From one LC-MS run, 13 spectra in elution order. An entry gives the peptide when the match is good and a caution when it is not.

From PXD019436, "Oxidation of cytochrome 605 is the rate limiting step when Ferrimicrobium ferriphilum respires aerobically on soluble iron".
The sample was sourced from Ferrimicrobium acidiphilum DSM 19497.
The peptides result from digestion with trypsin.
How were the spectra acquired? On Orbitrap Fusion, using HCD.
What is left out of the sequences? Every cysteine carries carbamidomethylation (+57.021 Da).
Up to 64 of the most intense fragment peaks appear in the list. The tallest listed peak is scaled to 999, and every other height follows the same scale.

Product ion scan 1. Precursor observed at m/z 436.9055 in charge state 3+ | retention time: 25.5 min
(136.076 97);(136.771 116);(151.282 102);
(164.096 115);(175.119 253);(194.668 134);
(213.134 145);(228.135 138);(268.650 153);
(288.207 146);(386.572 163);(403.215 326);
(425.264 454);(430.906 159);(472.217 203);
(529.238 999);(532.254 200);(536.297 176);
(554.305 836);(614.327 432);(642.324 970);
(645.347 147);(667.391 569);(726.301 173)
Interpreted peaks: y1+ +R (175.12), y2+ +L (288.21), y3+ +H (425.26), y3++ (213.13), y4+ +E (554.31), y5+ +L (667.39), b4+ (472.22), b5+ +G (529.24), b6+ +L (642.32), y4-H2O+ (536.30), y4-H2O++ (268.65), a6+ (614.33), parent-H2O+++ (430.91)
Candidates, best first:
* RAEDGLLEHLR (0.99)
Mods: none

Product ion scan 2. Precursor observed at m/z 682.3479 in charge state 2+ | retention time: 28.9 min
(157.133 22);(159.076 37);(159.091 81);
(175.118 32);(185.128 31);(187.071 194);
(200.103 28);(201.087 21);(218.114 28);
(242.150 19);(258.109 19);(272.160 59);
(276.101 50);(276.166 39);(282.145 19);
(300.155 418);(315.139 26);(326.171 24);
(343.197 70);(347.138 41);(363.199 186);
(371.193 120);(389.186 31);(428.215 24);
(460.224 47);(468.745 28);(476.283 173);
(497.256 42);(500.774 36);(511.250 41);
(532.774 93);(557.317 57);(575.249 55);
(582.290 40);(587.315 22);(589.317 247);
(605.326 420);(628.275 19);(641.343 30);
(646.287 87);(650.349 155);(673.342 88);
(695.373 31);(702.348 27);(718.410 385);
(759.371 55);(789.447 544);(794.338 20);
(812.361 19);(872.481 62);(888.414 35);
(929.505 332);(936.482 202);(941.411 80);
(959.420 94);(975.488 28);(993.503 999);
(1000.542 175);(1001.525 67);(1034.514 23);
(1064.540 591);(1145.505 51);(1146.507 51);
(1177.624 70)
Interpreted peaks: y1+ +R (175.12), y2+ +T (276.17), y3+ +S (363.20), y4+ +L (476.28), y5+ +E (605.33), y6+ +I (718.41), y7+ +A (789.45), y8+ +M(ox) (936.48), y8++ (468.75), y9+ +G (993.50), y9++ (497.26), y10+ +A (1064.54), y10++ (532.77), y11+ +L (1177.62), y11++ (589.32), b2+ +GE (187.07), b3+ +L (300.16), b4+ +A (371.19), b5+ +G (428.22), b6+ +M(ox) (575.25), b7+ +A (646.29), b8+ +I (759.37), b9+ +E (888.41), y5-H2O+ (587.32), y8-CH4SO+ (872.48), y9-CH4SO+ (929.51), y9-H2O+ (975.49), y10-CH4SO+ (1000.54), y10-CH4SO++ (500.77), y11-CH4SO++ (557.32), b3-H2O+ (282.15), b6-CH4SO+ (511.25), b7-CH4SO+ (582.29), b7-H2O+ (628.28), b8-CH4SO+ (695.37), a2+ (159.08), a3+ (272.16), a4+ (343.20), parent-CH4SO++ (650.35), parent-H2O++ (673.34), LA-CO internal (157.13), LA internal (185.13), LAG internal (242.15), AGM(ox) internal (276.10), AGM(ox)A internal (347.14), LAGM(ox) internal (389.19)
Candidates, best first:
* GELAGM(ox)AIELSTR (0.99)
Mods: oxidation on M6

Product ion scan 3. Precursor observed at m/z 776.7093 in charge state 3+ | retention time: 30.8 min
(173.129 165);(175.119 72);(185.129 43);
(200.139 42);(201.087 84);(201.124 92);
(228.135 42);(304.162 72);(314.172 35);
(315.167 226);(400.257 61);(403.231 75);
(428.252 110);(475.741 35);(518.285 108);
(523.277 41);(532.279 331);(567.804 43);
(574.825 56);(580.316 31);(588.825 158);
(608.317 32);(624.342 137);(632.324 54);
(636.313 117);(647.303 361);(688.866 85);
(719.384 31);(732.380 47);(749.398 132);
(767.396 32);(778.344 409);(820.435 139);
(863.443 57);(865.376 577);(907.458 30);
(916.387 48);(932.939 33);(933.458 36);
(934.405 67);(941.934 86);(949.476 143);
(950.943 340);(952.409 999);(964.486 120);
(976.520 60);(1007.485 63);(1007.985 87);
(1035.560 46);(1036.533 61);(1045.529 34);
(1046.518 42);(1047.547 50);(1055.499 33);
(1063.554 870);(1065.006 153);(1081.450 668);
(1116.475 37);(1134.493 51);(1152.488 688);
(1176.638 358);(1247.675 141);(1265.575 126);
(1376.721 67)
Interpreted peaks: y1+ +R (175.12), y2+ +E (304.16), y3+ +V (403.23), y4+ +E (532.28), y5+ +D (647.30), y6+ +M (778.34), y7+ +S (865.38), y8+ +S (952.41), y9+ +E (1081.45), y10+ +A (1152.49), y11+ +I (1265.58), y18++ (950.94), y19++ +L (1007.49), b2+ +SL (201.12), b3+ +N (315.17), b4+ +L (428.25), b7+ +PGH (719.38), b8+ +T (820.44), b9+ +S (907.46), b10+ +G (964.49), b11+ +V (1063.55), b12+ +I (1176.64), b12++ (588.83), b13+ +A (1247.68), b13++ (624.34), b14+ +E (1376.72), b14++ (688.87), b15++ +S (732.38), y8-H2O+ (934.41), y18-H2O++ (941.93), y20-H2O++ (1055.50), b11-NH3+ (1046.52), b11-H2O++ (523.28), b12-NH3++ (580.32), a2+ (173.13), a4+ (400.26), a11+ (1035.56), IA internal (185.13), LN-CO internal (200.14), AE internal (201.09), LN internal (228.14), IAE internal (314.17), y19++ isotope (1007.99)
Candidates, best first:
* SLNLPGHTSGVIAESSMDEVER (0.99)
Mods: none

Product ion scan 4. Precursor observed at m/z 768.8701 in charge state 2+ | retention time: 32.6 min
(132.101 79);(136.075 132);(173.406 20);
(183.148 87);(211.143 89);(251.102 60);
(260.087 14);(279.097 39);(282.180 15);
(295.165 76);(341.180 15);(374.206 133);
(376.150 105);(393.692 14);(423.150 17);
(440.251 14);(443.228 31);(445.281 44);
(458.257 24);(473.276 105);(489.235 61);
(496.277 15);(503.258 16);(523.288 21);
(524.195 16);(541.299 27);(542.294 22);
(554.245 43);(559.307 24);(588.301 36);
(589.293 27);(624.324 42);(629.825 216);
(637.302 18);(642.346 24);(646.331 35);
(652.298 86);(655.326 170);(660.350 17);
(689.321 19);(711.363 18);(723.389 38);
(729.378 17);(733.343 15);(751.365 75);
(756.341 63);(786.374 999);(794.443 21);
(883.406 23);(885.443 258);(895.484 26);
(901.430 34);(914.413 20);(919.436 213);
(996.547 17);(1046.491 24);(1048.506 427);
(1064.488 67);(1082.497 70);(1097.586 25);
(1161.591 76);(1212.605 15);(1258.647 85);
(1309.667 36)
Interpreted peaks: y4+ (503.26), y6+ +GE (689.32), y7+ +P (786.37), y7++ (393.69), y8+ +V (885.44), y8++ (443.23), y9+ +Y (1048.51), y10+ +I (1161.59), y11+ +P (1258.65), y11++ (629.83), y12++ +Y (711.36), b2+ +DY (279.10), b3+ +P (376.15), b4+ +I (489.24), b5+ +Y (652.30), b6+ +V (751.37), a2+ (251.10), PI-CO internal (183.15), PI internal (211.14), YPI internal (374.21), PIYV internal (473.28), immonium Y (136.08)
Candidates, best first:
* DYPIYVPGEQAER (0.99)
Mods: none

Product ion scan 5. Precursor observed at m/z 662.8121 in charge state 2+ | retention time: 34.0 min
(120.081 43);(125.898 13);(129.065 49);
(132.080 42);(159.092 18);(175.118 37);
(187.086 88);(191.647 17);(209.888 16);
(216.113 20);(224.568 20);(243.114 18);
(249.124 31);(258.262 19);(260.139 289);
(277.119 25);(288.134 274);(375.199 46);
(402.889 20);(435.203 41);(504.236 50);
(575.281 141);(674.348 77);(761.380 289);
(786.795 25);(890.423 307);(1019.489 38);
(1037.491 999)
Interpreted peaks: y1+ +R (175.12), y3+ +AE (375.20), y5+ +AE (575.28), y6+ +V (674.35), y7+ +S (761.38), y8+ +E (890.42), y9+ +F (1037.49), b2+ +TW (288.13), b3+ +F (435.20), y9-H2O+ (1019.49), a2+ (260.14), FE-CO internal (249.12), FE internal (277.12), immonium F (120.08), immonium W (159.09)
Candidates, best first:
* TWFESVAEAER (0.99)
Mods: none

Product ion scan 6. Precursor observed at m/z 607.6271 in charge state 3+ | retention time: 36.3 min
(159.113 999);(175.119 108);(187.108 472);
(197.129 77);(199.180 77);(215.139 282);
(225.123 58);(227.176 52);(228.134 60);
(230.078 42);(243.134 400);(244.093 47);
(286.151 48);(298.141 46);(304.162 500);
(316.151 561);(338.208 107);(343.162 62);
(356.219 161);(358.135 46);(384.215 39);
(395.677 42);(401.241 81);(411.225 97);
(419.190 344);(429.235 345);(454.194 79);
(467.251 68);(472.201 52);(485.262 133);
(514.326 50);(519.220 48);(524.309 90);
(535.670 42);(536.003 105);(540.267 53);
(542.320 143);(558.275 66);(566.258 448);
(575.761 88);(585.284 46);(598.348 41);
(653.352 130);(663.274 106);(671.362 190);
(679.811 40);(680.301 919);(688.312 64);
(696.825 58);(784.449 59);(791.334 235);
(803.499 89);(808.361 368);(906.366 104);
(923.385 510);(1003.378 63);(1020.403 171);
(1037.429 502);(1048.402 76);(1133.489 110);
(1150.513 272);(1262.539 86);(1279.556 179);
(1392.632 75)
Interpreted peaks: y1+ +R (175.12), y2+ +E (304.16), y3+ +D (419.19), y4+ +F (566.26), y5+ +N (680.30), y6+ +Q (808.36), y7+ +D (923.39), y8+ +N (1037.43), y8++ (519.22), y9+ +L (1150.51), y9++ (575.76), y10+ +E (1279.56), y11+ +L (1392.63), y11++ (696.83), b2+ +SV (187.11), b3+ +E (316.15), b4+ +I (429.24), b5+ +L (542.32), b6+ +E (671.36), b7+ +L (784.45), y2-H2O+ (286.15), y5-NH3+ (663.27), y6-NH3+ (791.33), y6-H2O++ (395.68), y7-NH3+ (906.37), y8-NH3+ (1020.40), y9-NH3+ (1133.49), y10-NH3+ (1262.54), y11-NH3++ (688.31), b3-H2O+ (298.14), b4-H2O+ (411.23), b5-H2O+ (524.31), b6-H2O+ (653.35), a2+ (159.11), a4+ (401.24), a5+ (514.33), IL-CO internal (199.18), EI-CO internal (215.14), EI-H2O internal (225.12), IL internal (227.18), LN internal (228.13), ND internal (230.08), EI internal (243.13), DQ internal (244.09), EIL-H2O internal (338.21), LND internal (343.16), EIL internal (356.22), NDQ internal (358.14), ELND internal (472.20), EILE internal (485.26)
Candidates, best first:
* SVEILELNDQNFDER (0.99)
Mods: none

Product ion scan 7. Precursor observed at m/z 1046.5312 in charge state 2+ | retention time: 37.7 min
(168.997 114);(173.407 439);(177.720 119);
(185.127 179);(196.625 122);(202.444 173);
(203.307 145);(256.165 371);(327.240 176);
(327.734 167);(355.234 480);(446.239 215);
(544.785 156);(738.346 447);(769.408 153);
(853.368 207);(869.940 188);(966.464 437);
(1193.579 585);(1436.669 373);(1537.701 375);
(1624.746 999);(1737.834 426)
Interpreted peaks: y4+ (446.24), y6+ +YE (738.35), y7+ +D (853.37), y8+ +L (966.46), y11+ +GGI (1193.58), y13+ +NE (1436.67), y14+ +T (1537.70), y15+ +S (1624.75), y16+ +L (1737.83), b2+ +AI (185.13), b3+ +A (256.17), b4+ +V (355.23), a4+ (327.24)
Candidates, best first:
* AIAVLSTNEGGILDYEGVDR (0.99)
Mods: none

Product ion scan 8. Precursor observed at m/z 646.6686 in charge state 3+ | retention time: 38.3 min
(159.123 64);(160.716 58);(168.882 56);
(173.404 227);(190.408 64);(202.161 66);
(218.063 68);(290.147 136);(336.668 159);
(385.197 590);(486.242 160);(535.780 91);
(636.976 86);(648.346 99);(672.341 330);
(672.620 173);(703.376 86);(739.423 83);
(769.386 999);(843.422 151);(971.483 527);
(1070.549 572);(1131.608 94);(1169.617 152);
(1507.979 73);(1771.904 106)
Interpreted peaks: y2+ +DR (290.15), y6++ (336.67), y7+ +P (769.39), y7++ (385.20), b7+ (843.42), b9+ +AG (971.48), b9++ (486.24), b10+ +V (1070.55), b10++ (535.78), b11+ +V (1169.62)
Candidates, best first:
* M(ox)LQHGFLAGVVPPGLDDR (0.90)
Mods: oxidation on M1

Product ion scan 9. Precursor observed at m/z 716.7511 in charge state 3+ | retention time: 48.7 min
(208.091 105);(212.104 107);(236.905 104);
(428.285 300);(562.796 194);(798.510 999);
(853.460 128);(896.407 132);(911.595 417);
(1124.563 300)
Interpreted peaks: y4+ (428.29), y8+ (798.51), y9+ +L (911.60), b12+ (1124.56), b3-H2O+ (212.10)
Candidates, best first:
* ASALSNPINANALLGSILPALK (0.60)

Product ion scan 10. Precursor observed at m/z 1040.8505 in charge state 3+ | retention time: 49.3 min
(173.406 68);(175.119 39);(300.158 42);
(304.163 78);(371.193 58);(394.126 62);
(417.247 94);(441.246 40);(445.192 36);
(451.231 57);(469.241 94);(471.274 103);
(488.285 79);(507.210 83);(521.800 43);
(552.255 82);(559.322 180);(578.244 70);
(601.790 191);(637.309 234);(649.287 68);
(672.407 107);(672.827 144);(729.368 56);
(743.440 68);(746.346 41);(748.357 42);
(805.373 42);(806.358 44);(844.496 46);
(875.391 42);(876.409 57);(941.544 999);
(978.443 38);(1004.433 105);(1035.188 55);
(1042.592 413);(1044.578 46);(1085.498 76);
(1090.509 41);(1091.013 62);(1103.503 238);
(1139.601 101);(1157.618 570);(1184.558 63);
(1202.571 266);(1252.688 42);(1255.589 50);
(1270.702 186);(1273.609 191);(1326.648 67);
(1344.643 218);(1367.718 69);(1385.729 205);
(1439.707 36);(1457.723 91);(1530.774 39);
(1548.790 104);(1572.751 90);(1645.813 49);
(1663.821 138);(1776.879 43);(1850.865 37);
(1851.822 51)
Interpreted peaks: y1+ +R (175.12), y2+ +E (304.16), y3+ +I (417.25), y4+ +A (488.29), y5+ +A (559.32), y6+ +I (672.41), y7+ +A (743.44), y8+ +T (844.50), y9+ +P (941.54), y9++ (471.27), y10+ +T (1042.59), y10++ (521.80), y11+ +D (1157.62), y12+ +L (1270.70), y13+ +D (1385.73), y14+ +Y (1548.79), y15+ +D (1663.82), y25++ (1326.65), b6+ (469.24), b9+ +GGY (746.35), b10+ +E (875.39), b11+ +E (1004.43), b12+ +V (1103.50), b13+ +V (1202.57), b14+ +A (1273.61), b15+ +A (1344.64), b16+ +L (1457.72), b17+ +D (1572.75), b19+ +YD (1850.87), y11-H2O+ (1139.60), y12-H2O+ (1252.69), y13-H2O+ (1367.72), y14-H2O+ (1530.77), y15-H2O+ (1645.81), b6-H2O+ (451.23), b12-H2O+ (1085.50), b13-H2O+ (1184.56), b14-H2O+ (1255.59), b16-H2O+ (1439.71), a6+ (441.25), parent-NH3+++ (1035.19), ALD internal (300.16), AALD internal (371.19), DYD internal (394.13), DLDT internal (445.19), LDYD internal (507.21)
Candidates, best first:
* ASGPGVGGYEEVVAALDYDLDTPTAIAAIER (0.99)
Mods: none

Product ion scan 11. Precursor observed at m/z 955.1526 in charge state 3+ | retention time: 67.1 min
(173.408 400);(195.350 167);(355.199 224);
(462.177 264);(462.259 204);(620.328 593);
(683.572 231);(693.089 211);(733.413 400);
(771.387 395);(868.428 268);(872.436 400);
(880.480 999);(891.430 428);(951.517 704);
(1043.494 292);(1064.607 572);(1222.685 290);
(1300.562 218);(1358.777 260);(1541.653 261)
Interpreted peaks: y4+ (462.26), y6+ +SA (620.33), y7+ +L (733.41), y8+ +F (880.48), y9+ +A (951.52), y10+ +L (1064.61), y12+ +SA (1222.69), b8+ (771.39), b9+ +T (872.44), b4-H2O+ (355.20)
Candidates, best first:
* TASLPDSVTPDELSVESALAFLSASEVK (0.90)
Mods: none

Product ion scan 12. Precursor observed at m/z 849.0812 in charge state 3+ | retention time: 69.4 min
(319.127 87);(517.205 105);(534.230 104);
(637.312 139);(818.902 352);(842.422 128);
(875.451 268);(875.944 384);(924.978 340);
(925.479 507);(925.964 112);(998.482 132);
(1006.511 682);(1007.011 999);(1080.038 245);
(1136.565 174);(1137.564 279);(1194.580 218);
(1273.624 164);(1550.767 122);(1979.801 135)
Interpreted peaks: y7+ (842.42), y9+ +FF (1136.57), y10+ +H (1273.62), y10++ (637.31), y13++ +SLY (818.90), y14++ +L (875.45), y15++ +V (924.98), y16++ +Y (1006.51), y17++ +F (1080.04), b5+ (534.23), b5-NH3+ (517.21), y15++ isotope (925.48), y16++ isotope (1007.01)
Candidates, best first:
* SANNFYVLSLYHFFNGTTFFR (0.90)
Mods: none

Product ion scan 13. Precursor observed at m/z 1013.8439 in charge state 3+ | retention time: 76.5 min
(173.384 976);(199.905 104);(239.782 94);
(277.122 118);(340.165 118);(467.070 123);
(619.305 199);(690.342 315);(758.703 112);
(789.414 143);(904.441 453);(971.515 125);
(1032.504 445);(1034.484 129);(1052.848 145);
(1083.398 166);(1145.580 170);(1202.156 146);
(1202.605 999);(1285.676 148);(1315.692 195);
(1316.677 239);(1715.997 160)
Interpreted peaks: y5+ (619.31), y6+ +A (690.34), y7+ +V (789.41), y8+ +D (904.44), y9+ +Q (1032.50), y10+ +L (1145.58), y11+ +G (1202.61), y12+ +L (1315.69), b13+ (1285.68)
Candidates, best first:
* VNPGSVILSGVMMFEYLGLQDVADDITR (0.90)
Mods: none